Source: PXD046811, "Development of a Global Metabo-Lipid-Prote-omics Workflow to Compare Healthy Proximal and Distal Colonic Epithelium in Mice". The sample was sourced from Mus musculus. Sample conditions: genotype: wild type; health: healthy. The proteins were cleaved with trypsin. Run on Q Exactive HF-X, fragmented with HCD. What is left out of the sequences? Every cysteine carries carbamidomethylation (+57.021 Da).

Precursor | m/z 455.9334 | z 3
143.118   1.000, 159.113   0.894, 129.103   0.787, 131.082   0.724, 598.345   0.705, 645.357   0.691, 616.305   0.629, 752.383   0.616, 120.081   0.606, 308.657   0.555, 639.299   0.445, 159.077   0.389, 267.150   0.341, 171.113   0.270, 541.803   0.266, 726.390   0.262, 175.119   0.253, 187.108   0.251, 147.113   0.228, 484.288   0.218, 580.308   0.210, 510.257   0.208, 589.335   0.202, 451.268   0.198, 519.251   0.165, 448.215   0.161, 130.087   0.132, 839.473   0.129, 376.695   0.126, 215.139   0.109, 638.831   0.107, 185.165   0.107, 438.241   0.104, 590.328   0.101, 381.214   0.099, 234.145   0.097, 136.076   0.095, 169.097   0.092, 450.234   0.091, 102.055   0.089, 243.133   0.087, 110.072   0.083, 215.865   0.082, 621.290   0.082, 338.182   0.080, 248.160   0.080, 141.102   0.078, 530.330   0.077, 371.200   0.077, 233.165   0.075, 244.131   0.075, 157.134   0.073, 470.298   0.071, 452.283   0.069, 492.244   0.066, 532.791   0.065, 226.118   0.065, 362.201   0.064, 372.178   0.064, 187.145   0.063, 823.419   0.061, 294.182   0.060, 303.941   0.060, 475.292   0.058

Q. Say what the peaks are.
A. 147.113 is y1; 248.160 is y2; 362.201 is y3; 475.292 is y4; 589.335 is y5; 726.390 is y6; 839.473 is y7; 484.288 is y8²⁺; 541.803 is y9²⁺; 598.345 is y10²⁺; 171.113 is b2; 129.103 is y1-H2O; 130.087 is y1-NH3; 532.791 is y9-H2O²⁺; 381.214 is b4-H2O; 143.118 is a2; 470.298 is internal LDKL; 110.072 is H immonium

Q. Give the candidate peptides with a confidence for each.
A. {"AVLDKLHNLNTK": "very strong, 99%"}
Another precursor seems to contribute: SALEEFSK/2 at m/z 455.73, with 159.077 is b2; 234.145 is y2; 510.257 is y4; 639.299 is y5; 752.383 is y6; 823.419 is y7